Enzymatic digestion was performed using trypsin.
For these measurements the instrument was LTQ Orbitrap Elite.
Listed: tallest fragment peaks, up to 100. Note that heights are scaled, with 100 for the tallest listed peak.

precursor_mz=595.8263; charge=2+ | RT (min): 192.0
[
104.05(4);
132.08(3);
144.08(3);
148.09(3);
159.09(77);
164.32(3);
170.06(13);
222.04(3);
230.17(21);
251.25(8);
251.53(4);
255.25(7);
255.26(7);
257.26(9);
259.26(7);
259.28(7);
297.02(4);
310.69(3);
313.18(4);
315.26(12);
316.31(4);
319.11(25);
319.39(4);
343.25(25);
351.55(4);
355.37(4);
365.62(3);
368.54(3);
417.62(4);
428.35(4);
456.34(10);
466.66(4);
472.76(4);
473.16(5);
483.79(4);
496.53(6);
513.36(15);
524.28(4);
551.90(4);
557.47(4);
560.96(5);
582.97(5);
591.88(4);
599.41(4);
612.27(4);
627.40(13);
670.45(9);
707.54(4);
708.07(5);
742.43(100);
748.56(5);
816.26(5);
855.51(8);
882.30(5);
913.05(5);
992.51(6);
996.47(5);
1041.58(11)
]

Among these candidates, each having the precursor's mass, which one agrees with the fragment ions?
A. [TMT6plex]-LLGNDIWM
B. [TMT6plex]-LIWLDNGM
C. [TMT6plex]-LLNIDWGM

Result: A, [TMT6plex]-LLGNDIWM.

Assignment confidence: confident, 99%
Ion assignments: {"imm(M)": 104.05, "imm(W)": 159.09, "intact tag": 230.17, "a(1)": 315.26, "b(1)": 343.25, "a(2)": 428.35, "b(2)": 456.34, "b(3)": 513.36, "a(4)": 599.41, "b(4)": 627.40, "b(5)": 742.43, "b(6)": 855.51, "b(7)": 1041.58}